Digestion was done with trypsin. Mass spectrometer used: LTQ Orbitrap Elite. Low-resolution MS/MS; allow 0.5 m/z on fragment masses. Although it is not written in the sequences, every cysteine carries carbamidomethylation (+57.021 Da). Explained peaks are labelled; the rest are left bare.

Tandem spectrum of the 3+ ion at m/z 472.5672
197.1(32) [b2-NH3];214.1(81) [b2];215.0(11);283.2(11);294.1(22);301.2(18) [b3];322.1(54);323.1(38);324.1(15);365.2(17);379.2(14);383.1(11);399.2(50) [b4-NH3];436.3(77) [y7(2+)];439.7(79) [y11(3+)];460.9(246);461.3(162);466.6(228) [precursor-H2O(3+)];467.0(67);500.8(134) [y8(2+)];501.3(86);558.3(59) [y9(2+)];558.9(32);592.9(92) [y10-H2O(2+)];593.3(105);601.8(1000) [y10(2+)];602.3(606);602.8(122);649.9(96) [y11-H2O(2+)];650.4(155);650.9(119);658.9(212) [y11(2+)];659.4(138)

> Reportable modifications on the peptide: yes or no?
No modification to report.

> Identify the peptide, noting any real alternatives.
- VNSDENPELSRR: high

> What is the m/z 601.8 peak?
The signal at m/z 601.8 corresponds to y10(2+), namely the last 10 residues (SDENPELSRR), charge 2+.